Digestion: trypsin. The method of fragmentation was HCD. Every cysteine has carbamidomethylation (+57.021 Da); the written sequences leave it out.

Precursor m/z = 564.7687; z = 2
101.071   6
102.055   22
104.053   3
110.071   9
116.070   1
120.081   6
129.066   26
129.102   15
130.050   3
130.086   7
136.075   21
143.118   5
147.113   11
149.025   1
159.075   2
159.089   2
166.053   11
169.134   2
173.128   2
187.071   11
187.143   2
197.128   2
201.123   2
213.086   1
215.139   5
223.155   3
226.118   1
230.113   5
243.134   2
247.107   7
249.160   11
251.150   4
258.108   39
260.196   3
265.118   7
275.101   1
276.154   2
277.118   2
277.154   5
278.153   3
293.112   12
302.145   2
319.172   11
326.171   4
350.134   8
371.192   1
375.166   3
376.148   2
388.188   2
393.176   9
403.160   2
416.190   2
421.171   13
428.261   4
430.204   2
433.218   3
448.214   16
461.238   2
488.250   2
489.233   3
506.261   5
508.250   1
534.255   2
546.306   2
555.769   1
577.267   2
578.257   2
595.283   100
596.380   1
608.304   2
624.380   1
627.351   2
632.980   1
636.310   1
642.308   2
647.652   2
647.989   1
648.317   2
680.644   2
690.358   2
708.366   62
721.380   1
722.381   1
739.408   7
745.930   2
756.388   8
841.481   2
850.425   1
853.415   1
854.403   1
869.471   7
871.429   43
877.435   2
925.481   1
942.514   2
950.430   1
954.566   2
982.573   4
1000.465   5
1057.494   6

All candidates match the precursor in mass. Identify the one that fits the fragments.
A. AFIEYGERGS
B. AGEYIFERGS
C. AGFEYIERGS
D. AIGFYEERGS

B = AGEYIFERGS. The b and y ions that match come to 4 for A, 11 for B, 6 for C and 4 for D.

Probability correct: 99%
Ion assignments: 101.071 a2, 102.055 imm E, 120.081 imm F, 129.066 b2, 136.075 imm Y, 159.075 internal-GE-CO, 187.071 internal-GE, 230.113 a3, 249.160 internal-YI-CO, 258.108 b3, 265.118 internal-EY-CO, 275.101 internal-EY-H2O, 277.118 internal-FE, 277.154 internal-YI, 293.112 internal-EY, 302.145 y3-NH3, 319.172 y3, 350.134 internal-GEY, 393.176 a4, 403.160 b4-H2O, 421.171 b4, 430.204 y4-H2O, 433.218 internal-FER, 448.214 y4, 506.261 a5, 534.255 b5, 546.306 internal-IFER, 555.769 prec-H2O(2+), 577.267 y5-H2O, 578.257 y5-NH3, 595.283 y5, 690.358 y6-H2O, 708.366 y6, 853.415 y7-H2O, 854.403 y7-NH3, 871.429 y7, 1000.465 y8, 1057.494 y9